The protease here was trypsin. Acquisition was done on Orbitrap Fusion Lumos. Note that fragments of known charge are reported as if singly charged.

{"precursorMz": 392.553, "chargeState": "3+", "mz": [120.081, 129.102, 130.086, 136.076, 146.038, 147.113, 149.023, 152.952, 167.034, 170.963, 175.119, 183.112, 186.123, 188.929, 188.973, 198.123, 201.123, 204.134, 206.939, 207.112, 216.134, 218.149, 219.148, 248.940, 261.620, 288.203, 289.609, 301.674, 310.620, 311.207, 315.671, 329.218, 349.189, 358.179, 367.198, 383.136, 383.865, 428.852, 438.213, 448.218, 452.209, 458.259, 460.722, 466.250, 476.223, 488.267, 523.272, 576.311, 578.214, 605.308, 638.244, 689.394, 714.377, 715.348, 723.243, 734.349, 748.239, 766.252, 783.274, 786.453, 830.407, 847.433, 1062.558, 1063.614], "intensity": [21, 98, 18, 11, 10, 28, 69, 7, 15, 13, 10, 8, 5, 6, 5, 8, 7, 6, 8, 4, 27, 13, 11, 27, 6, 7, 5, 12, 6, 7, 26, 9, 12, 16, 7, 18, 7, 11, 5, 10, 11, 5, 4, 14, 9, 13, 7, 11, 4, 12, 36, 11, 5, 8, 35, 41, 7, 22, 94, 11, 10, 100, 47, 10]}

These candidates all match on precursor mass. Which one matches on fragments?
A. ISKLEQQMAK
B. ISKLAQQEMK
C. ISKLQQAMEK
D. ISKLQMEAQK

Selected: A, ISKLEQQMAK. Series b and y, matched ions: 10 for A, 7 for B, 7 for C and 7 for D.

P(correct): 0.99
Peaks accounted for: 129.102 y1-H2O+, 130.086 y1-NH3+, 147.113 y1+, 183.112 b2-H2O+, 201.123 b2+, 218.149 y2+, 311.207 b3-H2O+, 329.218 b3+, 349.189 y3+, 458.259 int. SKLE, 488.267 y8++, 523.272 y9-NH3++, 605.308 y5+, 734.349 y6+, 830.407 y7-NH3+, 847.433 y7+, 1062.558 y9+